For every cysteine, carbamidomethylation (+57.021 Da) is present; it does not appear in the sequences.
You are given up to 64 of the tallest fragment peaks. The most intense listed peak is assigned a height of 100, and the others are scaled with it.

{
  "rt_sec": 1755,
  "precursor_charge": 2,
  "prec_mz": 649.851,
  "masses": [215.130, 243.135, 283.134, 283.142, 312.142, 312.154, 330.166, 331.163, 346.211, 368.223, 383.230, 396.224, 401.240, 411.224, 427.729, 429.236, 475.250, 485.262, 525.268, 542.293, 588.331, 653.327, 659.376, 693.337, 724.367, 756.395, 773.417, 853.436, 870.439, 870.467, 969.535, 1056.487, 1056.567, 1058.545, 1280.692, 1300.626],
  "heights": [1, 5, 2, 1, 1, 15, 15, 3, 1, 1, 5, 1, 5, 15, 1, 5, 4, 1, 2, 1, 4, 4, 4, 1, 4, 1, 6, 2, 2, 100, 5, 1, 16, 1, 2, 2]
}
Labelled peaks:
b2: 243.135
internal PNA: 283.142
b3-H2O: 312.154
b3: 330.166
y3: 346.211
internal PNAL: 396.224
a4: 401.240
b4-H2O: 411.224
b4: 429.236
y4: 475.250
internal PNALE: 525.268
y5: 588.331
internal PNALEQ: 653.327
y6: 659.376
y7-NH3: 756.395
y7: 773.417
y8-NH3: 853.436
y8: 870.467
y9: 969.535
y10: 1056.567
Suggested sequence: LESVPNALEQAK, confident, 99%
Elemental formula: C56H95N15O20 | Intensity explained: 87% | Backbone bonds with an ion: 8 of 11 | Source protein: Phenylpropionate dioxygenase ferredoxin reductase subunit (CCNA_03640, A0A0H3CFH7) | Location: 298-309 | Protein's organism: Caulobacter vibrioides | Precursor neutral mass: 1297.687 Da

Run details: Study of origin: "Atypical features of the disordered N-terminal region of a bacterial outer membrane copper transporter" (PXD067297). The sample was sourced from Caulobacter vibrioides NA1000. The sample: strain: NA1000; medium: PYE. The protease here was trypsin. MS instrument: timsTOF Pro.